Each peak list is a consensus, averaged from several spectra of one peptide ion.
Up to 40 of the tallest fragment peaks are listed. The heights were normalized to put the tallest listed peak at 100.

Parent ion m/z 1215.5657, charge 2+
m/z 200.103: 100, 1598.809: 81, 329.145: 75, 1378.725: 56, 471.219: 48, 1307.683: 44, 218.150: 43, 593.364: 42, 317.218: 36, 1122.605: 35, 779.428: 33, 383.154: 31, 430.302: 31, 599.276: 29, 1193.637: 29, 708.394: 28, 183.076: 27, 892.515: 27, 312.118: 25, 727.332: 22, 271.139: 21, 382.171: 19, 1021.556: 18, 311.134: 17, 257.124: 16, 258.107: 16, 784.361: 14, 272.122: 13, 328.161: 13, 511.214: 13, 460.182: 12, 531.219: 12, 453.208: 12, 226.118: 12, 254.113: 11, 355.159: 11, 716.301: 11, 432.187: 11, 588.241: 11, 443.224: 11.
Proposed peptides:
1) C[Carbamidomethyl]QEAAQQGYSNATELADYLVAK (confidence 99%)
Chemical formula: C103H160N28O38S | Explained intensity: 46% | Order taken from the database: C1-S10, A21-K22
Interpreted peaks:
mz,ion
218.150,y2
254.113,EAA-18 internal
271.139,AAQ internal
272.122,EAA internal
311.134,QEA-18 internal
317.218,y3
328.161,AQQ internal
329.145,QEA internal
430.302,y4
593.364,y5
708.394,y6
779.428,y7
892.515,y8
1021.556,y9
1122.605,y10
1193.637,y11
1307.683,y12

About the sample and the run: The sample under study is from Escherichia coli. The fragmentation method was HCD.